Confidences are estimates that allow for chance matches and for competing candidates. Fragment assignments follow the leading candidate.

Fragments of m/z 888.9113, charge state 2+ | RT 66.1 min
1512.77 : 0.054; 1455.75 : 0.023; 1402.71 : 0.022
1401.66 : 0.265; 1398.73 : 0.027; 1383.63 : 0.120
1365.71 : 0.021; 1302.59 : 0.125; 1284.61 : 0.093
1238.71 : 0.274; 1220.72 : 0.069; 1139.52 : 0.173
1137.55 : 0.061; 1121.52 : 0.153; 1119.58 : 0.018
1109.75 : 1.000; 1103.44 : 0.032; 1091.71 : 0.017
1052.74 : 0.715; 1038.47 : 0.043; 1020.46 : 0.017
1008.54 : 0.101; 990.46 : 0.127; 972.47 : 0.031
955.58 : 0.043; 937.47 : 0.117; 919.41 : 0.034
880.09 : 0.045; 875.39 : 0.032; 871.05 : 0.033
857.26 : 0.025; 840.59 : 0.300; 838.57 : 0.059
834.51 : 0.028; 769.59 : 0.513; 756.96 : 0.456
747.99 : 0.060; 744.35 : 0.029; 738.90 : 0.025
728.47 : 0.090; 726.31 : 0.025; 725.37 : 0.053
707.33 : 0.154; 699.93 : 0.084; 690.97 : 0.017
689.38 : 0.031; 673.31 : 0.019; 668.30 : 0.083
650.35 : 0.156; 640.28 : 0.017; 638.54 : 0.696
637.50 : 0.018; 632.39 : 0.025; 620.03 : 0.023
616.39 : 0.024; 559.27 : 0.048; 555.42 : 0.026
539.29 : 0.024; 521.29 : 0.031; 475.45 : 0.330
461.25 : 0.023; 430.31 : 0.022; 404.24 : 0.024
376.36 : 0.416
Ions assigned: [(376.36, "y(1)"), (475.45, "y(2)"), (521.29, "b(5)-18"), (539.29, "b(5)"), (555.42, "y(8)^2"), (620.03, "y(9)^2"), (638.54, "y(3)"), (650.35, "b(6)-18"), (668.30, "b(6)"), (699.93, "y(10)^2"), (707.33, "b(7)-18"), (725.37, "b(7)"), (726.31, "b(7) 13C"), (728.47, "y(11)^2"), (747.99, "y(12)-18^2"), (756.96, "y(12)^2"), (769.59, "y(4)"), (838.57, "y(13)^2"), (840.59, "y(5)"), (880.09, "p-18^2"), (919.41, "b(9)-18"), (937.47, "b(9)"), (955.58, "y(6)"), (990.46, "b(10)-18"), (1008.54, "b(10)"), (1052.74, "y(7)"), (1091.71, "y(8)-18"), (1109.75, "y(8)"), (1121.52, "b(11)-18"), (1139.52, "b(11)"), (1220.72, "y(9)-18"), (1238.71, "y(9)"), (1284.61, "b(12)-18"), (1302.59, "b(12)"), (1383.63, "b(13)-18"), (1398.73, "y(10)"), (1401.66, "b(13)"), (1402.71, "b(13) 13C"), (1455.75, "y(11)"), (1512.77, "y(12)")]
Call: TYGGC(+57.02)EGPDAMYVK(+229.16) (99%)
Mods: carbamidomethylation on C5 and a TMT 6/10/11-plex tag on K14
Chemical formula: C74[13C]4H118N17[15N]O25S2
Calculated monoisotopic mass: 1775.8061 Da
Share of listed intensity explained: 92%
Bonds covered: 13 of 13
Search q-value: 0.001
Protein: Elongin-C (ELOC, Q15369)
Residues: 7-20
Protein's organism: Homo sapiens
Measured neutral mass: 1775.808 Da
Stretches of unproven order: none

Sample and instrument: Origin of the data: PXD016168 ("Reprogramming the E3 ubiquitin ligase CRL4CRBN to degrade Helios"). Organism of origin: Homo sapiens. The sample: run type: fraction series; strain: Jurkat; material: cells; health: T-cell acute lymphoblastic leukemia cell line; time: 4 hours; tmt channels: vehicle (DMSO) x3, ALV1 1 µM, ALV2 1 µM; fraction: 20. Proteins were digested with trypsin. Mass spectrometer Orbitrap Fusion Lumos, fragmentation CID. The fragment scans are low resolution (about ±0.5 m/z).